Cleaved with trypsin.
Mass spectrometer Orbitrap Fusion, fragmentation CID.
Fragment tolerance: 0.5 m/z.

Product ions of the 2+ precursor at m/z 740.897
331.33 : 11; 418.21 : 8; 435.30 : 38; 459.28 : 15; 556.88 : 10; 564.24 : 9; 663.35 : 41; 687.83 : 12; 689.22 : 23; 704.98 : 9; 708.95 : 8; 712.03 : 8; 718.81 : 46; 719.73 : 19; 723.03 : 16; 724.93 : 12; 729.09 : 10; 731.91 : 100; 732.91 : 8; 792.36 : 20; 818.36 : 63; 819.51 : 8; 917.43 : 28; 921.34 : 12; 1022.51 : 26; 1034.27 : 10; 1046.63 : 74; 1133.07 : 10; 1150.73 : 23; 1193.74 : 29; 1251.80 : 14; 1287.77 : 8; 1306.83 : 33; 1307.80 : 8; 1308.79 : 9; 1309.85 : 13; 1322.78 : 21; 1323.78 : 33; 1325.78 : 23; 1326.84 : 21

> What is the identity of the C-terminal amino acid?
R, arginine.

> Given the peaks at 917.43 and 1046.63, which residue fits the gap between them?
Delta = 129.20; match: glutamate (E) (residue mass 129.04).

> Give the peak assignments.
y3 +FLR = 435.30; y4 +E = 564.24; y5 +V = 663.35; y6 +E = 792.36; y7 +E = 921.34; y8 +T = 1022.51; y9 +Q = 1150.73; b1 +(tmt)-T = 331.33; b2 +Q = 459.28; b4 +TE = 689.22; b5 +E = 818.36; b6 +V = 917.43; b7 +E = 1046.63; b8 +F = 1193.74; b9 +L = 1306.83; y3-NH3 = 418.21; p-H2O++ = 731.91; b5 M+1 = 819.51; b9 M+1 = 1307.80

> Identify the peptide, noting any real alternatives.
(tmt)-TQTEEVEFLR (firm)